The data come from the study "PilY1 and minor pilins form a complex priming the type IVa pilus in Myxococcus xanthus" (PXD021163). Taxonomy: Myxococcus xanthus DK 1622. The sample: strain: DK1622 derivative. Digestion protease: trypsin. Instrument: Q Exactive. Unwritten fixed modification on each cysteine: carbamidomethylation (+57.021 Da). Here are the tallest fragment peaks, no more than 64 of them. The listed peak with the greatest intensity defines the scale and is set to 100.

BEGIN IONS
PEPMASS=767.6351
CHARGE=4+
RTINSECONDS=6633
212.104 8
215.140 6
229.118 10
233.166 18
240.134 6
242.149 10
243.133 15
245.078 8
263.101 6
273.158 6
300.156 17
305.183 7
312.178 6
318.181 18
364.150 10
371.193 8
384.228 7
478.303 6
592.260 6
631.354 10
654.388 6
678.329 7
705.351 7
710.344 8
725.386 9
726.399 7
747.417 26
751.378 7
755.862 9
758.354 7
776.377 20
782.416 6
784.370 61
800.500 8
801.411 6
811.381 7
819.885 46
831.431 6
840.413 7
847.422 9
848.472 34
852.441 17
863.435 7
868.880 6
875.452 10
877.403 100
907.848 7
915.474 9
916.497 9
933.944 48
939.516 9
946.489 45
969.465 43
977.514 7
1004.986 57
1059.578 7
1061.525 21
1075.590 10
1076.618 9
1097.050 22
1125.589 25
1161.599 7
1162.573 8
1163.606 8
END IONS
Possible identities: {"VAFLSDLEAIAAIDAGGVGEGRDDLWNHR": "90%"}
PTMs: none | Share of listed intensity explained: 58% | Protein: TolB protein protein (MXAN_2422, Q1D9N1) | Protein positions: 1111-1139 | Neutral mass: 3066.511 Da
Peak assignments: 215.140 [int LE-CO]; 229.118 [int DL]; 243.133 [int LE]; 300.156 [int AID]; 312.178 [y2]; 318.181 [b3]; 371.193 [int AAID]; 725.386 [y5]; 755.862 [y13^2+]; 784.370 [y14^2+]; 811.381 [y15-NH3^2+]; 819.885 [y15^2+]; 840.413 [y6]; 875.452 [b8]; 877.403 [y16^2+]; 933.944 [y17^2+]; 946.489 [b9]; 969.465 [y18^2+]; 1004.986 [y19^2+]; 1059.578 [b10]; 1061.525 [y20^2+]; 1097.050 [y21^2+]